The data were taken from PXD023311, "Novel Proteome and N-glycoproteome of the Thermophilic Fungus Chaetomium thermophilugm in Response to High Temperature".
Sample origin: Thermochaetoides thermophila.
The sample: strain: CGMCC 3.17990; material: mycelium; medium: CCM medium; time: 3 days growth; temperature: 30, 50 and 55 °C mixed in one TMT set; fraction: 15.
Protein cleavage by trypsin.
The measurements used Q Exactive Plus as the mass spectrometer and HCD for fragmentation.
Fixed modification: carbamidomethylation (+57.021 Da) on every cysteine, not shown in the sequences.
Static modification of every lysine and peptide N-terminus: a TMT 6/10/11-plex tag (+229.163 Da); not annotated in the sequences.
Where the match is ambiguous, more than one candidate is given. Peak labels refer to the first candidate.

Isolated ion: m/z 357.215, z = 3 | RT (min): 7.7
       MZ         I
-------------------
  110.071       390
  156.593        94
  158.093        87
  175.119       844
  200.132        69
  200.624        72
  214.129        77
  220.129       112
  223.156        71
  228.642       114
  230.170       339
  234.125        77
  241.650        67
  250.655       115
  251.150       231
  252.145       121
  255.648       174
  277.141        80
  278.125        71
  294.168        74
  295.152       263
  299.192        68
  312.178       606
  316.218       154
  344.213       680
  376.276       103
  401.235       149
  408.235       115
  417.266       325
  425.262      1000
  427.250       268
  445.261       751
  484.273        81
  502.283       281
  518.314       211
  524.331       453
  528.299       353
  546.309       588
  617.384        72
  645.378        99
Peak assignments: 175.119 [y1 +R] | 312.178 [y2 +H] | 156.593 [y2^2+] | 425.262 [y3 +L] | 524.331 [y4 +V] | 344.213 [b1 +N] | 445.261 [b2 +T] | 546.309 [b3 +T] | 645.378 [b4 +V] | 158.093 [y1-NH3] | 294.168 [y2-H2O] | 295.152 [y2-NH3] | 408.235 [y3-NH3] | 427.250 [b2-H2O] | 528.299 [b3-H2O] | 316.218 [a1] | 417.266 [a2] | 518.314 [a3] | 617.384 [a4] | 223.156 [internal LH-CO] | 251.150 [internal LH] | 110.071 [imm. H] | 230.170 [intact tag]
Suggested sequence: NTTVLHR
Chance of being right: 99%
Calculated monoisotopic mass: 1068.6243 Da
Explained intensity: 82%
Backbone bonds with an ion: 6 of 6
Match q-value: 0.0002
Protein: methylmalonate-semialdehyde dehydrogenase (CoA acylating) (CTHT_0053600, G0SBH5)
Residues the ladder does not order: none